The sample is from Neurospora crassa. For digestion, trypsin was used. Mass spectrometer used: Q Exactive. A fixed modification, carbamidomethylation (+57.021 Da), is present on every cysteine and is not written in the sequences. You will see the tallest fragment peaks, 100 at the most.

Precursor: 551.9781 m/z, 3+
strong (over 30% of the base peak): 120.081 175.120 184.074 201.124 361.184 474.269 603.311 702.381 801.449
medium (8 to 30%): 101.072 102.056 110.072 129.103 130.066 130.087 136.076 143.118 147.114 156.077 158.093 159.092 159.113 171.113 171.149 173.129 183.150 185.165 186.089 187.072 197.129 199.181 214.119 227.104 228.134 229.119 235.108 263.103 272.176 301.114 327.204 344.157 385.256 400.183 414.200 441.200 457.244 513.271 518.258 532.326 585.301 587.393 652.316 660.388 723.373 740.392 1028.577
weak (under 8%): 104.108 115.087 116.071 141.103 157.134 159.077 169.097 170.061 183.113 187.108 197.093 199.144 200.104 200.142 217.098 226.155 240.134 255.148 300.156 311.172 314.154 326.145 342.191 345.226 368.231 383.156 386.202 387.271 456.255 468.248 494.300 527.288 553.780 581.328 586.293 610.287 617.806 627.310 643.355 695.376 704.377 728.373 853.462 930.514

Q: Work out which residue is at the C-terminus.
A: Arginine, i.e. R.

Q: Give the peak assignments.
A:
* 175.120 = y1
* 361.184 = y3
* 474.269 = y4
* 603.311 = y5
* 702.381 = y6
* 801.449 = y7
* 1028.577 = y10
* 214.119 = b2
* 400.183 = b4
* 513.271 = b5
* 740.392 = b8
* 158.093 = y1-NH3
* 344.157 = y3-NH3
* 456.255 = y4-H2O
* 457.244 = y4-NH3
* 585.301 = y5-H2O
* 197.093 = b2-NH3
* 383.156 = b4-NH3
* 723.373 = b8-NH3
* 228.134 = int(IGG)
* 300.156 = int(ADI)
* 301.114 = int(NAD)
* 327.204 = int(GGLV)
* 414.200 = int(NADI)
* 102.056 = imm. E

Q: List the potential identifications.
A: VNADIIGGLVVEIGER
Confidence: near certain
Lower-ranked matches: -

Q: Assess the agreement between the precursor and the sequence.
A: Against the calculated m/z of 551.9772, the error is +1.7 ppm.

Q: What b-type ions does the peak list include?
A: b2, b4, b5 and b8.